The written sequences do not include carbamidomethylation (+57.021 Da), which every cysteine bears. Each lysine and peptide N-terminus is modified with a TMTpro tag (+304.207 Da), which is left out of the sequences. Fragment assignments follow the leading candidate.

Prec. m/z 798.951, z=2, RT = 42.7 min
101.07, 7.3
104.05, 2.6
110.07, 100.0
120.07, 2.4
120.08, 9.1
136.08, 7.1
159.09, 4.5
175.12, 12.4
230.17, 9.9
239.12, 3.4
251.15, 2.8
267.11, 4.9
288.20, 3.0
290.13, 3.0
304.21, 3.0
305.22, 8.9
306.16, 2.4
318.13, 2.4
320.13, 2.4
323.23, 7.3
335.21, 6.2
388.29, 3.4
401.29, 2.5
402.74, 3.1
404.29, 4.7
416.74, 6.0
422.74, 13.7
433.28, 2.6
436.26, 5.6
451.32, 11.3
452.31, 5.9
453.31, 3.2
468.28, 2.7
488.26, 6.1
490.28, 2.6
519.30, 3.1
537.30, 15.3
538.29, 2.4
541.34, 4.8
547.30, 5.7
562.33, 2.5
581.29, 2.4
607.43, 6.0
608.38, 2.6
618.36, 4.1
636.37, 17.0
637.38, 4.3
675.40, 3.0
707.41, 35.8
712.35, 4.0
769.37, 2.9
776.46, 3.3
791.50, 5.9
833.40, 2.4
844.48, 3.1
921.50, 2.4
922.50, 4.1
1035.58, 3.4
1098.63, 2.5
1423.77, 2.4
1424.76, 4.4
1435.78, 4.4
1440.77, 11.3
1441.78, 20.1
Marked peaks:
imm Q: 101.07
imm Y: 136.08
y(1): 175.12
y(2): 288.20
whole tag: 305.22
y(3): 401.29
b(1): 433.28
b(2): 562.33
b(3): 675.40
b(4): 776.46
b(5)-H2O: 921.50
y(7): 922.50
y(8): 1035.58
Rank 1: QELTYQELLR, 0.90
Modifications: only the fixed ones; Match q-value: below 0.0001; From protein: Ankyrin repeat domain-containing protein 40 (Ankrd40, Q5SUE8); Measured neutral mass: 1595.887 Da

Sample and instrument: Organism(s): Mus musculus. Conditions of this sample: material: medial prefrontal cortex. The digestion used trypsin. MS/MS acquired on Orbitrap Fusion Lumos.